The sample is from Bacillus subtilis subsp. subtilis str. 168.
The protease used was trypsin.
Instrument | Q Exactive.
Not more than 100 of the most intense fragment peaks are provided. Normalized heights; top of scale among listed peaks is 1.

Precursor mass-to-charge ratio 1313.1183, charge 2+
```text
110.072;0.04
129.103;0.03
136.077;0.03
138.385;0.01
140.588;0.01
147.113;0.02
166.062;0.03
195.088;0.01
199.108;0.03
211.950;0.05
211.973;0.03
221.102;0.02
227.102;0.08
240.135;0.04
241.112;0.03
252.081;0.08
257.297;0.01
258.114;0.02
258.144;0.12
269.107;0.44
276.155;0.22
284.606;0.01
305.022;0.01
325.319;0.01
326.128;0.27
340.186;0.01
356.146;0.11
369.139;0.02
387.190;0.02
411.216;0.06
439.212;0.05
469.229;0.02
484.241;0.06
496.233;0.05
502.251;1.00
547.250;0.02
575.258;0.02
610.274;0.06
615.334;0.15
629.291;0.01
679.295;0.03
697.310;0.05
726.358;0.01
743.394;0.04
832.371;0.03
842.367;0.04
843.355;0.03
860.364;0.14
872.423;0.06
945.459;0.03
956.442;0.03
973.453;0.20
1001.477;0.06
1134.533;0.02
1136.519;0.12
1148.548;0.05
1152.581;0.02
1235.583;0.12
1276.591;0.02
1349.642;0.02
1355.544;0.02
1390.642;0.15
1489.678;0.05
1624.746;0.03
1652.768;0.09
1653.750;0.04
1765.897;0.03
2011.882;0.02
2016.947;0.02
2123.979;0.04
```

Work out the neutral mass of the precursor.
(m/z − 1.00728) × 2 = 2624.222 Da.

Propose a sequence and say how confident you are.
MHGLGNSYIYVNQFEEQLPEEK
Confidence: 99%
Not ruled out: none in contention

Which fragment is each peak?
- imm(H), 110.072
- y1-H2O, 129.103
- imm(Y), 136.077
- y1, 147.113
- int HG, 195.088
- int PE-CO, 199.108
- int PE, 227.102
- a2, 241.112
- y2-H2O, 258.144
- b2, 269.107
- y2, 276.155
- b3, 326.128
- int LPE, 340.186
- int PEE, 356.146
- y3-H2O, 387.190
- a4, 411.216
- b4, 439.212
- int LPEE, 469.229
- y4-H2O, 484.241
- b5, 496.233
- y4, 502.251
- b6, 610.274
- y5, 615.334
- b7-H2O, 679.295
- b7, 697.310
- y6-NH3, 726.358
- y6, 743.394
- a8, 832.371
- b8-H2O, 842.367
- b8-NH3, 843.355
- b8, 860.364
- y7, 872.423
- a9, 945.459
- b9-NH3, 956.442
- b9, 973.453
- y8, 1001.477
- b10, 1136.519
- y9, 1148.548
- b11, 1235.583
- y10, 1276.591
- b12, 1349.642
- y11, 1390.642
- b14, 1624.746
- y13, 1652.768
- b18, 2123.979